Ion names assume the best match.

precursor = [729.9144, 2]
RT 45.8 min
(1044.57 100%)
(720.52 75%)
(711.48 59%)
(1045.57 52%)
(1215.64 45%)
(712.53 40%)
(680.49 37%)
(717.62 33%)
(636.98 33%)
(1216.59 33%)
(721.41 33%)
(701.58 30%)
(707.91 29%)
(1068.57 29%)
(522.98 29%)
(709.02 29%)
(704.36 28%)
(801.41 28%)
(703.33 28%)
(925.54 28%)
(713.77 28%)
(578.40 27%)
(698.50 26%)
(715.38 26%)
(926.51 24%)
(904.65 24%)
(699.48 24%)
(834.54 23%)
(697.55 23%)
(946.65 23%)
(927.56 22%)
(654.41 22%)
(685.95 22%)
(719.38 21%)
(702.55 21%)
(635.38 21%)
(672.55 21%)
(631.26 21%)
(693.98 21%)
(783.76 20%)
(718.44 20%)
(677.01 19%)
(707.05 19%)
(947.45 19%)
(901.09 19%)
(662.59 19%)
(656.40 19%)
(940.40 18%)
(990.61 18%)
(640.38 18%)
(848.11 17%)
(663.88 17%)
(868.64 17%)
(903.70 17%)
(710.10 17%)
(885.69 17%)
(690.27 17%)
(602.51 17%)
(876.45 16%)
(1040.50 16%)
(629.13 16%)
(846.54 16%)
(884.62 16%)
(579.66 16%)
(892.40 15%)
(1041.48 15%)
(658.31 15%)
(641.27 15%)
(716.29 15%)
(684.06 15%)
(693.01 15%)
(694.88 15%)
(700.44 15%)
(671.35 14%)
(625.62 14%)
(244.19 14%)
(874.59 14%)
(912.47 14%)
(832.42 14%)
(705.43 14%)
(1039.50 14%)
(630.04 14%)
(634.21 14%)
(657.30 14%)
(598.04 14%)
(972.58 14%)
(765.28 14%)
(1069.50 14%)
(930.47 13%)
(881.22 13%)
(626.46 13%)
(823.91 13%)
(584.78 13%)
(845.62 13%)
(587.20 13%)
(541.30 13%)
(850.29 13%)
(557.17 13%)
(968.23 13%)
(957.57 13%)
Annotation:
* 244.19 = y2 +PK
* 704.36 = y6
* 832.42 = y7 +K
* 1044.57 = y9 +PD
* 522.98 = y9^2
* 636.98 = y11^2 +VE
* 680.49 = y12^2 +S
* 1068.57 = b10
* 1215.64 = b11 +F
* 720.52 = parent-H2O^2
* 705.43 = y6 isotope
* 1045.57 = y9 isotope
* 1069.50 = b10 isotope
* 1216.59 = b11 isotope
Matches:
  VSVEPDKSLIFPK, 99%
Modified residues: none; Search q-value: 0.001; Precursor neutral mass: 1457.814 Da

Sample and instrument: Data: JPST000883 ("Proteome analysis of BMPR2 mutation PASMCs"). The biological material was derived from Mus musculus. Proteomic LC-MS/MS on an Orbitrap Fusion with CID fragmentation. The sample: material: pulmonary artery smooth muscle cells; genotype: BMPR2 mutant, PERK conditional knockout; treatment: hypoxia. Enzyme used for proteolysis: trypsin. Instrument = Orbitrap Fusion ETD. Low-resolution MS/MS; allow 0.5 m/z on fragment masses.